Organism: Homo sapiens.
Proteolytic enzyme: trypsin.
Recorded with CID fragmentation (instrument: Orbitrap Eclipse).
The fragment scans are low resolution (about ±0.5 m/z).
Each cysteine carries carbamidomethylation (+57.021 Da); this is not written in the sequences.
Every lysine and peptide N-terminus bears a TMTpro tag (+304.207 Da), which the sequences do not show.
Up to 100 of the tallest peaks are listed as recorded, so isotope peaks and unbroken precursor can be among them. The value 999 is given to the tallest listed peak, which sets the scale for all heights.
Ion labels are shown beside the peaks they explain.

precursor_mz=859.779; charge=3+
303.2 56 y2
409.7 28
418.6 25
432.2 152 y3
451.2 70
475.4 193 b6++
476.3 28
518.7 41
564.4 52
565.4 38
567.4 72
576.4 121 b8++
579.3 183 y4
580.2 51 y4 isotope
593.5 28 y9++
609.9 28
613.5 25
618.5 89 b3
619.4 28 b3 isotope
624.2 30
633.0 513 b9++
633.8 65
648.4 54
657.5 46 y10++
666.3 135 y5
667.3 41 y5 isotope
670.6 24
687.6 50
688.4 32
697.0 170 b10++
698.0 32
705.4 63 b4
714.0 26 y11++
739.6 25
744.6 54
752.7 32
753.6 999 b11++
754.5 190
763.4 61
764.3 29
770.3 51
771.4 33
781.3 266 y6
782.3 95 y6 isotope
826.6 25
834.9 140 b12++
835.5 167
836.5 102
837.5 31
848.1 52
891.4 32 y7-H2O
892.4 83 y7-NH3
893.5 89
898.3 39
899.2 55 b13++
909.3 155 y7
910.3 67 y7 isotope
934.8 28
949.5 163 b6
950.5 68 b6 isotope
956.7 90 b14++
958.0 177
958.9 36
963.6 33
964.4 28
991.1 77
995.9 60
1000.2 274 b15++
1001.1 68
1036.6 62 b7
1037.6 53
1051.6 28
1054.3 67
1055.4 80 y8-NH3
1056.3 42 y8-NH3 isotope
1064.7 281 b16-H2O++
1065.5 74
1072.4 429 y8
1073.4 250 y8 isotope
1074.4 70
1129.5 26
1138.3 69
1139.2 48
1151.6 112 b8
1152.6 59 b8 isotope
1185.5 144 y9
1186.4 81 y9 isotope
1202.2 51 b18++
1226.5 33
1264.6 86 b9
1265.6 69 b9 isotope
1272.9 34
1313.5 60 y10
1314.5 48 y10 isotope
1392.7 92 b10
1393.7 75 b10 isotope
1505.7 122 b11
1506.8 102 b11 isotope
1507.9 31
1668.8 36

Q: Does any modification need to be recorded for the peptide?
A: Negative.

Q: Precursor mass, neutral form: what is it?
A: 2576.315 Da, calculated as (m/z − 1.00728) × 3.

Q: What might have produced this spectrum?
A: SLLSMLSDLQIYQDSFEQR
ID confidence: near certain
Close rivals: none close

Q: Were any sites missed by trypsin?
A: No, none.

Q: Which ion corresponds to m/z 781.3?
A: Identity of m/z 781.3: y6 - the last 6 residues (DSFEQR), charge 1+.

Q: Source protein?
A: Cullin-4B (CUL4B, Q13620), residues 370 to 388.